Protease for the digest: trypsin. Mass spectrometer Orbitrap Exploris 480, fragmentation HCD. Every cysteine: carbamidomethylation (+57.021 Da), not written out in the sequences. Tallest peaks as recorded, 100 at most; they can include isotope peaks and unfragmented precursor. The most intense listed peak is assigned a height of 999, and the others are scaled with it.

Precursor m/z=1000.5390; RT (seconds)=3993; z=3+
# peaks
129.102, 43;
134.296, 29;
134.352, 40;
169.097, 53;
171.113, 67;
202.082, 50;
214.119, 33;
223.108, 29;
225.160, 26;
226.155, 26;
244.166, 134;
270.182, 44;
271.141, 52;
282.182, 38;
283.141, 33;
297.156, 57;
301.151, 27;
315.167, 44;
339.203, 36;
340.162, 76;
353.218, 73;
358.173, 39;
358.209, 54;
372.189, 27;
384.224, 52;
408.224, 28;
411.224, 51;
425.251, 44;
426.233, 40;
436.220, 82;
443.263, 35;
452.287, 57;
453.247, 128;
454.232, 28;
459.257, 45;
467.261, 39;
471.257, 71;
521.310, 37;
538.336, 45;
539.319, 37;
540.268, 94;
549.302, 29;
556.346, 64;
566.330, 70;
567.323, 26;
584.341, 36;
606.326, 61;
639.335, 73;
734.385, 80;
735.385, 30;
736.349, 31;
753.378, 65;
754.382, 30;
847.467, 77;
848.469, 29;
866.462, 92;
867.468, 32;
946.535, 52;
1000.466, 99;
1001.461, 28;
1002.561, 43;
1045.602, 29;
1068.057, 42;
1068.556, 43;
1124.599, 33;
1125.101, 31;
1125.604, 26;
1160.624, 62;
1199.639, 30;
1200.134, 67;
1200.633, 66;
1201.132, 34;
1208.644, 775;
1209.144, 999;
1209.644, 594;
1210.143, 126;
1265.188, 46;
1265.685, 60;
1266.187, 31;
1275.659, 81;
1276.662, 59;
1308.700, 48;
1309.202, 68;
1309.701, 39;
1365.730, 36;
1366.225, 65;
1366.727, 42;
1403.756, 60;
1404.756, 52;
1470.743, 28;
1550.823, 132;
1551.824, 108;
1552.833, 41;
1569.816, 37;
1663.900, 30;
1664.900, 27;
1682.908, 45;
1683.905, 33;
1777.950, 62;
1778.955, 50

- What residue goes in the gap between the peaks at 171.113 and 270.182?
  Subtraction gives 99.069, which matches the residue mass of valine (V) (99.068).

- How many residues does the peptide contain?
  Peptide length = 27 residues.

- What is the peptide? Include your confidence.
  IGVNSIPAIEEVNIFKDDVVIQFTNPK
Certainty: 99%

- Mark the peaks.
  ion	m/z
y1-H2O	129.102
int(PA)	169.097
b2	171.113
int(NS)	202.082
int(VN)	214.119
y2-H2O	226.155
y2	244.166
b3	270.182
int(GVN)	271.141
int(IPA)	282.182
int(VNS-H2O)	283.141
int(NSI-H2O)	297.156
int(VNS)	301.151
int(NSI)	315.167
int(GVNS)	358.173
y3	358.209
b4	384.224
int(PAIE)	411.224
a5	443.263
b5-H2O	453.247
b5-NH3	454.232
y4	459.257
b5	471.257
int(PAIEE)	540.268
a6	556.346
b6-H2O	566.330
b6	584.341
y5	606.326
int(PAIEEV)	639.335
y6	734.385
y6 isotope	735.385
y7	847.467
y7 isotope	848.469
y8	946.535
y9	1045.602
y18++	1068.057
y18++ isotope	1068.556
y19++	1124.599
y19++ isotope	1125.101
y19++ 2nd isotope	1125.604
y10	1160.624
y21-H2O++	1199.639
y21-NH3++	1200.134
y21-NH3++ isotope	1200.633
y21-NH3++ 2nd isotope	1201.132
y21++	1208.644
y21++ isotope	1209.144
y21++ 2nd isotope	1209.644
y21++ 3rd isotope	1210.143
y22++	1265.188
y22++ isotope	1265.685
y22++ 2nd isotope	1266.187
y11	1275.659
y11 isotope	1276.662
y23++	1308.700
y23++ isotope	1309.202
y23++ 2nd isotope	1309.701
y24++	1365.730
y24++ isotope	1366.225
y24++ 2nd isotope	1366.727
y12	1403.756
y12 isotope	1404.756
y13	1550.823
y13 isotope	1551.824
y13 2nd isotope	1552.833
y14	1663.900
y14 isotope	1664.900
y15	1777.950
y15 isotope	1778.955

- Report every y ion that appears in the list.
  y2, y3, y4, y5, y6, y7, y8, y9, y10, y11, y12, y13, y14, y15, y18, y19, y21, y22, y23 and y24.

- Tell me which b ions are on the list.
  b2, b3, b4, b5 and b6.

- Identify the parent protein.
  Nascent polypeptide-associated complex subunit beta (HID58_065226, A0ABQ7ZC98, Brassica napus), residues 399 to 425; the same sequence is also encoded elsewhere (other genes: 12).

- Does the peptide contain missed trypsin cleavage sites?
  1 missed, following K16.